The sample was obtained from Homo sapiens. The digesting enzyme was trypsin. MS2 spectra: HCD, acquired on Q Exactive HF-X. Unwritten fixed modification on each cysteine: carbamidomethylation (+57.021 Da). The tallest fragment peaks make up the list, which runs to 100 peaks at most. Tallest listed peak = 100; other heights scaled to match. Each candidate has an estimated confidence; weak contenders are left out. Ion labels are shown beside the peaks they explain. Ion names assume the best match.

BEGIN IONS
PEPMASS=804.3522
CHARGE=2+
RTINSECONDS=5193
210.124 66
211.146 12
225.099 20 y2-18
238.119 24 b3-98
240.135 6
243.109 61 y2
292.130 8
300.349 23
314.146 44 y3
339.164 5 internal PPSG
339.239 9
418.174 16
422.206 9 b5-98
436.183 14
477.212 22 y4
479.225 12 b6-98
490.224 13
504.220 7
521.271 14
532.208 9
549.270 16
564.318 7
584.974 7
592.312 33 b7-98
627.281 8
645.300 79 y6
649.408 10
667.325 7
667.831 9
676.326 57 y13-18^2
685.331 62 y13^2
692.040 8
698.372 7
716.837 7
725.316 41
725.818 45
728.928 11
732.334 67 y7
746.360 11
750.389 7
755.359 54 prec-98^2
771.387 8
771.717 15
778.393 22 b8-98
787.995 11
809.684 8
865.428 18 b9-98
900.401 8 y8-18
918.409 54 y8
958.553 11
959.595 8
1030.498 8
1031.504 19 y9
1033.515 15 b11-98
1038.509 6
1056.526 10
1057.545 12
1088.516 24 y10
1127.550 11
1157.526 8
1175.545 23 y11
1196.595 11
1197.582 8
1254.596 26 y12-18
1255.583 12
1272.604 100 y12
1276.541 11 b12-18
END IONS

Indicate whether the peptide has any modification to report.
Yes, namely phosphorylation on S2.

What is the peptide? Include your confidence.
* AS[+79.9663]PPSGLWSPAYASH - near certain